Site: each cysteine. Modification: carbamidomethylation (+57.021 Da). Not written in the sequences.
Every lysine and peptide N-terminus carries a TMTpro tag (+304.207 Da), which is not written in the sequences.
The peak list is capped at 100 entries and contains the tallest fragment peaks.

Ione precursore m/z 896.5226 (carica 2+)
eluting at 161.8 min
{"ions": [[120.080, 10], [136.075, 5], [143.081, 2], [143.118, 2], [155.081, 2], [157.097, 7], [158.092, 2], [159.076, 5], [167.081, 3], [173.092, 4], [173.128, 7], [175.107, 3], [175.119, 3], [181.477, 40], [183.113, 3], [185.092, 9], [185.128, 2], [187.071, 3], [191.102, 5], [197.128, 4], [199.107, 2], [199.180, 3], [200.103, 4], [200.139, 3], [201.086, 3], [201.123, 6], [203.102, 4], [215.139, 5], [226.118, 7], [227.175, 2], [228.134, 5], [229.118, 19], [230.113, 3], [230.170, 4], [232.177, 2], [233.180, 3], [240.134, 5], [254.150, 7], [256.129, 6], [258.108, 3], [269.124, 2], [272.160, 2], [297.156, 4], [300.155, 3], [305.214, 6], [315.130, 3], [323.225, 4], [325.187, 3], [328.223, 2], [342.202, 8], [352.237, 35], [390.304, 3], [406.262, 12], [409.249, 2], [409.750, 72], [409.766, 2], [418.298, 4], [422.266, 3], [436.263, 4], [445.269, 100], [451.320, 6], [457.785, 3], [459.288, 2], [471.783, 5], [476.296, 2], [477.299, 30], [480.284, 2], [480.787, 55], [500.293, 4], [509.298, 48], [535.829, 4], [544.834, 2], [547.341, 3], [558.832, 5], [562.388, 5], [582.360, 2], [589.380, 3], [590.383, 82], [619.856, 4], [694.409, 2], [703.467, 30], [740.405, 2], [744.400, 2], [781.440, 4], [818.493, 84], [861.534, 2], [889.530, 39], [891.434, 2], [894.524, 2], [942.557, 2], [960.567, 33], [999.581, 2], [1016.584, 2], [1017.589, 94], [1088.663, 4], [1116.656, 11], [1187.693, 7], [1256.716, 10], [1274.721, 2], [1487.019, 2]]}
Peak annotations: {"191.102": "y_2", "406.262": "b_1", "477.299": "b_2", "590.383": "b_3", "703.467": "b_4", "818.493": "b_5", "889.530": "b_6", "960.567": "b_7", "1017.589": "b_8", "1116.656": "b_9", "1187.693": "b_10", "1274.721": "b_11", "173.092": "y_2-H2O", "459.288": "b_2-H2O", "942.557": "b_7-H2O", "999.581": "b_8-H2O", "1256.716": "b_11-H2O", "562.388": "a_3", "861.534": "a_6", "1088.663": "a_9", "143.081": "internal AA", "157.097": "internal GV", "159.076": "internal AS", "173.128": "internal SL-CO", "175.107": "internal TT-CO", "183.113": "internal SL-H2O", "185.092": "internal TT-H2O", "185.128": "internal AL", "187.071": "internal DA", "197.128": "internal LT-H2O", "199.180": "internal LL-CO", "200.103": "internal AAG", "201.123": "internal SL", "203.102": "internal TT", "215.139": "internal LT", "227.175": "internal LL", "228.134": "internal AGV", "229.118": "internal LD", "254.150": "internal ASL-H2O", "258.108": "internal DAA", "272.160": "internal ASL", "300.155": "internal LDA", "315.130": "internal DAAG", "328.223": "internal LLT", "342.202": "internal LLD", "305.214": "intact tag"}
Proposed peptide: TALLDAAGVASLLTTA
ID confidence: 99%
Modifications: only the fixed ones
Theoretical neutral mass: 1791.0314 Da
Mass error: -0.4 ppm
Explained intensity: 54%
Bonds covered: 12 of 15
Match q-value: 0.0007
Neutral mass: 1791.031 Da
Termini: one end was not made by the enzyme

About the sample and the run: Organisms in this study: Homo sapiens and Mus musculus. Recorded for this sample: run type: fraction series; material: hippocampus; tmt channels: wild type and Crbn knockout mice (4 each); fraction: 7. Digestion was done with trypsin. Spectra were recorded on Orbitrap Eclipse using HCD fragmentation.